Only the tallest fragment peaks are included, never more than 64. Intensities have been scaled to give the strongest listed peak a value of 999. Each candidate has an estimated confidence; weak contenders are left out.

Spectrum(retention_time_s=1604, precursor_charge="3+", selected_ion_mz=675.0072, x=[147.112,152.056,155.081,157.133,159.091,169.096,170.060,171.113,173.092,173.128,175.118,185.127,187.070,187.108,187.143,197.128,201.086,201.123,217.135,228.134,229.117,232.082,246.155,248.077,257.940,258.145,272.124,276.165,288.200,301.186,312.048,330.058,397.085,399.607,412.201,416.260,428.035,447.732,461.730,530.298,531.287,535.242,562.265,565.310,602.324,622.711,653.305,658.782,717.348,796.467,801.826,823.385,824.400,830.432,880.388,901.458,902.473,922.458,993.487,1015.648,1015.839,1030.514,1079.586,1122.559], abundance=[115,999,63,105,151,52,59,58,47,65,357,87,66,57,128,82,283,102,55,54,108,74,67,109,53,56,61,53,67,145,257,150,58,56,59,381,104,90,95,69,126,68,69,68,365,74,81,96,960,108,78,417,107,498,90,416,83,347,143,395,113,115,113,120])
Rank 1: LGHETVEGVAEALDADGALR
Reliability: 99%
Other possibilities: n/a
Mods: none; Molecular formula: C85H139N25O32; Bonds covered: 12 of 19; Source protein: biotin--[biotin carboxyl-carrier protein] ligase (CCNA_02014, A0A0H3C9M0); Neutral mass: 2022.000 Da; Order not fixed by the main ion series: L1-G2, H3-G8, G17-A18
Ion assignments: 157.133 = internal AL-CO, 171.113 = b(2), 173.092 = internal AE-CO, 173.128 = internal TV-CO, 175.118 = y(1), 185.127 = internal AL, 187.070 = internal EG, 201.086 = internal AE, 201.123 = internal TV, 228.134 = internal GVA, 229.117 = internal VE, 272.124 = internal AEA, 288.200 = y(2), 412.201 = b(8)^2, 416.260 = y(4), 461.730 = b(9)^2, 531.287 = y(5), 602.324 = y(6), 717.348 = y(7), 823.385 = b(8), 830.432 = y(8), 901.458 = y(9), 922.458 = b(9), 993.487 = b(10), 1030.514 = y(10), 1122.559 = b(11)

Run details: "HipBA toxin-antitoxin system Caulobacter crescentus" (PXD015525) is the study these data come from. The specimen is from Caulobacter vibrioides NA1000. Recorded for this sample: strain: NA1000; material: cells; genotype: wild type; time: exponential phase; medium: PYE; extract: SCX fraction, IMAC phosphopeptide enrichment. Cleaved with trypsin. Fragmentation was carried out by HCD, with Q Exactive as the instrument.